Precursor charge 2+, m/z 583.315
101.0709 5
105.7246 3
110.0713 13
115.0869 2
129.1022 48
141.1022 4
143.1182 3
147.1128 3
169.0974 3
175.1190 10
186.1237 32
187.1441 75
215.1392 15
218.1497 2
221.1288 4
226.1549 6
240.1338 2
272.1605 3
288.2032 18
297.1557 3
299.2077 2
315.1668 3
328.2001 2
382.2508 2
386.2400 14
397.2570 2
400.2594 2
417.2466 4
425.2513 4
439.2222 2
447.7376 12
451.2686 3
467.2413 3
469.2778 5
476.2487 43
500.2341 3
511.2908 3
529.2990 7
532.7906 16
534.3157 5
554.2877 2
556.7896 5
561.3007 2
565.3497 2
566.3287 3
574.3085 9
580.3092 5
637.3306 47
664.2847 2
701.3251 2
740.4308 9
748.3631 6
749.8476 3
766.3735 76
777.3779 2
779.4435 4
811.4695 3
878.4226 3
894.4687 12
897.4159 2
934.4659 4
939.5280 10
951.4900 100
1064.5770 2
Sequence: TLGKEGYELR
Probability: 99%
Modifications: none | Formula: C51H84N14O17 | Intensity explained: 73% | Cleavages seen: 9 of 9 | Protein: beta-N-acetylhexosaminidase (Amuc_1924, B2UNM1) | Location: 72-81 | Organism: Akkermansia muciniphila
What each peak is:
101.0709 5 ?
105.7246 3 ?
110.0713 13 ?
115.0869 2 ?
129.1022 48 ?
141.1022 4 ?
143.1182 3 ?
147.1128 3 ?
169.0974 3 ?
175.1190 10 y1
186.1237 32 int(GK)
187.1441 75 a2
215.1392 15 b2
218.1497 2 ?
221.1288 4 ?
226.1549 6 ?
240.1338 2 ?
272.1605 3 b3
288.2032 18 y2
297.1557 3 int(GKE-H2O)
299.2077 2 int(LGK)
315.1668 3 int(GKE)
328.2001 2 ?
382.2508 2 ?
386.2400 14 ?
397.2570 2 ?
400.2594 2 b4
417.2466 4 y3
425.2513 4 ?
439.2222 2 y7-NH3(2+)
447.7376 12 y7(2+)
451.2686 3 ?
467.2413 3 y8-H2O(2+)
469.2778 5 ?
476.2487 43 y8(2+)
500.2341 3 ?
511.2908 3 b5-H2O
529.2990 7 b5
532.7906 16 y9(2+)
534.3157 5 ?
554.2877 2 ?
556.7896 5 ?
561.3007 2 ?
565.3497 2 ?
566.3287 3 ?
574.3085 9 prec-H2O(2+)
580.3092 5 y4
637.3306 47 y5
664.2847 2 ?
701.3251 2 ?
740.4308 9 ?
748.3631 6 y6-H2O
749.8476 3 ?
766.3735 76 y6
777.3779 2 ?
779.4435 4 ?
811.4695 3 ?
878.4226 3 b8
894.4687 12 y7
897.4159 2 ?
934.4659 4 y8-NH3
939.5280 10 ?
951.4900 100 y8
1064.5770 2 y9

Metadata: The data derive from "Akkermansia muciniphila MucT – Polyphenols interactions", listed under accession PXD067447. Sample source (organism): Akkermansia muciniphila ATCC BAA-835. Sample details: strain: MucT (ATCC BAA-835); material: cells; medium: basal medium; treatment: vehicle control; time: 21 h. The enzyme used for digestion was trypsin. The instrument in this experiment was Orbitrap Exploris 480; ions were fragmented by HCD.